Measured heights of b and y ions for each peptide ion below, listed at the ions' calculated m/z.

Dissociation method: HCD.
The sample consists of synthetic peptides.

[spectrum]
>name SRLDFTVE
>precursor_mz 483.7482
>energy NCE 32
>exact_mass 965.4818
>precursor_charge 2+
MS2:
(819.436 31) "b7"
(720.367 97) "b6"
(619.320 37) "b5"
(472.251 48) "b4"
(360.687 3) "b6(2+)"
(247.129 29) "y2"
(244.140 5) "b2"
(148.060 100) "y1"

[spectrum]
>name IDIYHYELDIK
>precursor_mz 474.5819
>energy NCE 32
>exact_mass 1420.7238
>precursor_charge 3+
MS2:
(1275.626 5) "b10"
(1080.536 12) "y8"
(934.430 21) "b7"
(917.473 18) "y7"
(780.414 29) "y6"
(654.827 28) "y10(2+)"
(638.316 11) "b10(2+)"
(617.350 13) "y5"
(597.314 17) "y9(2+)"
(540.772 21) "y8(2+)"
(488.308 10) "y4"
(459.240 28) "y7(2+)"
(260.197 100) "y2"
(229.118 39) "b2"
(147.113 81) "y1"

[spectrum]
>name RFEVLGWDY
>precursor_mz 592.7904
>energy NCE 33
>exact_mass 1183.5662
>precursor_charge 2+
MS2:
(1003.500 100) "b8"
(888.473 57) "b7"
(702.393 91) "b6"
(645.372 65) "b5"
(532.288 37) "b4"
(502.253 2) "b8(2+)"
(483.187 2) "y3"
(444.740 2) "b7(2+)"
(433.219 22) "b3"
(304.177 3) "b2"
(297.108 57) "y2"
(182.081 71) "y1"

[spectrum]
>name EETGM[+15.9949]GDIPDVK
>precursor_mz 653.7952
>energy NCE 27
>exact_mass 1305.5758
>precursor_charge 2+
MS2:
(1048.498 11) "y10"
(947.450 11) "y9"
(890.429 6) "y8"
(849.329 3) "b8"
(743.393 34) "y7"
(736.245 2) "b7"
(686.372 5) "y6"
(571.345 17) "y5"
(564.197 2) "b5"
(524.753 25) "y10(2+)"
(474.229 5) "y9(2+)"
(458.261 100) "y4"
(445.718 10) "y8(2+)"
(417.162 2) "b4"
(361.208 6) "y3"
(360.140 3) "b3"
(259.092 17) "b2"
(246.181 40) "y2"
(147.113 13) "y1"

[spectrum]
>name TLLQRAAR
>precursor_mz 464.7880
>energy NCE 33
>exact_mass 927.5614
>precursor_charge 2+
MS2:
(754.457 43) "b7"
(714.437 24) "y6"
(683.420 14) "b6"
(612.383 7) "b5"
(473.294 10) "y4"
(456.282 86) "b4"
(414.264 26) "y7(2+)"
(357.722 33) "y6(2+)"
(328.223 10) "b3"
(317.193 31) "y3"
(301.180 10) "y5(2+)"
(246.156 12) "y2"
(215.139 88) "b2"
(175.119 100) "y1"

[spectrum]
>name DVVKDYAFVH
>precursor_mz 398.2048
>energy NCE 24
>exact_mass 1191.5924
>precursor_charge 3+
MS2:
(879.436 3) "y7"
(751.341 42) "y6"
(720.356 12) "b6"
(636.314 9) "y5"
(557.293 7) "b5"
(539.290 5) "y9(2+)"
(489.756 100) "y8(2+)"
(473.251 14) "y4"
(440.222 38) "y7(2+)"
(402.214 31) "y3"
(314.171 2) "b3"
(255.145 15) "y2"
(237.129 4) "y4(2+)"
(215.103 25) "b2"
(201.610 4) "y3(2+)"
(156.077 79) "y1"

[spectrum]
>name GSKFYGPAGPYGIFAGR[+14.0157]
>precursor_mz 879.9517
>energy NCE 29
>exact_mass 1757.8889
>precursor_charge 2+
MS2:
(1486.748 19) "y14"
(1339.679 59) "y13"
(1176.616 100) "y12"
(1119.595 66) "y11"
(1022.542 5) "y10"
(951.505 38) "y9"
(894.483 29) "y8"
(865.420 9) "b9"
(807.925 15) "y15(2+)"
(743.878 4) "y14(2+)"
(640.309 19) "b6"
(634.367 5) "y6"
(588.812 9) "y12(2+)"
(583.287 35) "b5"
(560.301 4) "y11(2+)"
(464.262 13) "y4"
(420.224 40) "b4"
(317.193 3) "y3"
(273.156 12) "b3"
(246.156 4) "y2"
(189.135 3) "y1"

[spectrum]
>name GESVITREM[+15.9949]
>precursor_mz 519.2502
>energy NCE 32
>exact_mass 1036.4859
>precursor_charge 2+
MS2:
(872.447 2) "b8"
(851.429 31) "y7"
(764.397 17) "y6"
(743.405 3) "b7"
(665.329 100) "y5"
(552.245 59) "y4"
(451.197 10) "y3"
(373.172 5) "b4"
(333.168 5) "y5(2+)"
(295.096 1) "y2"
(274.103 19) "b3"
(187.071 29) "b2"
(166.053 5) "y1"

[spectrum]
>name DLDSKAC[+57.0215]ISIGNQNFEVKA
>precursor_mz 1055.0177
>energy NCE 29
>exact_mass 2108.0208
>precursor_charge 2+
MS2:
(1550.763 22) "y14"
(1479.726 28) "y13"
(1319.695 23) "y12"
(1206.611 92) "y11"
(1119.579 28) "y10"
(1103.540 35) "b10"
(1010.494 22) "b18(2+)"
(1006.495 100) "y9"
(997.504 27) "y18(2+)"
(990.456 59) "b9"
(949.474 19) "y8"
(940.962 22) "y17(2+)"
(903.424 71) "b8"
(883.449 80) "y16(2+)"
(839.933 22) "y15(2+)"
(835.431 14) "y7"
(832.391 18) "b15(2+)"
(790.340 50) "b7"
(707.372 23) "y6"
(630.309 66) "b6"
(593.329 16) "y5"
(560.293 15) "y10(2+)"
(559.272 23) "b5"
(446.261 22) "y4"
(431.177 41) "b4"
(344.145 36) "b3"
(317.218 46) "y3"
(229.118 26) "b2"
(218.150 97) "y2"

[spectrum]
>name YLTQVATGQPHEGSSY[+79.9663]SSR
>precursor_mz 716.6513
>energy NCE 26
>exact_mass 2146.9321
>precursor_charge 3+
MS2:
(1186.453 9) "y10"
(1089.400 1) "y9"
(992.942 4) "y18(2+)"
(962.494 1) "b9"
(952.341 3) "y8"
(936.400 64) "y17(2+)"
(885.876 11) "y16(2+)"
(823.298 5) "y7"
(821.846 64) "y15(2+)"
(777.414 1) "b7"
(772.312 100) "y14(2+)"
(736.794 32) "y13(2+)"
(686.270 20) "y12(2+)"
(679.245 1) "y5"
(676.366 2) "b6"
(657.759 2) "y11(2+)"
(605.329 9) "b5"
(593.730 22) "y10(2+)"
(545.203 1) "y9(2+)"
(506.261 5) "b4"
(378.202 6) "b3"
(277.155 20) "b2"

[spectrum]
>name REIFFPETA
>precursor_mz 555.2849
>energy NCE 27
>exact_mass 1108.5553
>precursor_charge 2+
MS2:
(1020.515 2) "b8"
(919.467 60) "b7"
(693.372 100) "b5"
(564.266 3) "y5"
(510.761 5) "b8(2+)"
(460.237 3) "b7(2+)"
(417.198 23) "y4"
(399.235 2) "b3"
(395.716 5) "b6(2+)"
(347.190 2) "b5(2+)"
(191.103 31) "y2"